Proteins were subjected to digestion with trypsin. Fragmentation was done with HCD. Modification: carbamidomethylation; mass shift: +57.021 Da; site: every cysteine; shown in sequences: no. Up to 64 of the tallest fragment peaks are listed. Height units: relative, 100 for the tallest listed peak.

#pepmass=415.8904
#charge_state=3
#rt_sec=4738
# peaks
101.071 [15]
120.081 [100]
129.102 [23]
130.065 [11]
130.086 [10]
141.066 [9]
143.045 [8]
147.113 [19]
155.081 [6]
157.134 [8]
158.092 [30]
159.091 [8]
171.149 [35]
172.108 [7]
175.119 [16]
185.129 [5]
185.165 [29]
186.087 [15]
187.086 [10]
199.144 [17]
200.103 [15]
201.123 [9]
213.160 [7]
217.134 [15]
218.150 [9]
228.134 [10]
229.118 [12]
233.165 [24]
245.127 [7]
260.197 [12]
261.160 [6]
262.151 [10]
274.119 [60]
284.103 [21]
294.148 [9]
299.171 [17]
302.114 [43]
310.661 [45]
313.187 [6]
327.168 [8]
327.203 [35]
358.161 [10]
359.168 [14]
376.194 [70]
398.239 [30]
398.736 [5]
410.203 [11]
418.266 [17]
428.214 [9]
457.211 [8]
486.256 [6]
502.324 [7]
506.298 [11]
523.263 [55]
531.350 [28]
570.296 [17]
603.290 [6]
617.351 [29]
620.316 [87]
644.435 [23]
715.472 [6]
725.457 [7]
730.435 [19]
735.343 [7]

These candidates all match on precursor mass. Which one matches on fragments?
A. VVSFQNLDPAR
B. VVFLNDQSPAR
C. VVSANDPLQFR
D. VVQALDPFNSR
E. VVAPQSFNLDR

(D)
Number of matched b and y ions: 3 for A, 3 for B, 2 for C, 10 for D and 3 for E.

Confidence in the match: 99%
Explained peaks:
  175.119 y1 +R
  262.151 y2 +S
  376.194 y3 +N
  523.263 y4 +F
  620.316 y5 +P
  310.661 y5(2+)
  735.343 y6 +D
  199.144 b2 +VV
  327.203 b3 +Q
  398.239 b4 +A
  158.092 y1-NH3
  245.127 y2-NH3
  359.168 y3-NH3
  603.290 y5-NH3
  171.149 a2
  157.134 internal AL-CO
  172.108 internal QA-CO
  185.129 internal AL
  200.103 internal QA
  201.123 internal LD-CO
  228.134 internal VQ
  229.118 internal LD
  299.171 internal VQA
  313.187 internal QAL
  428.214 internal QALD
  101.071 immonium Q
  120.081 immonium F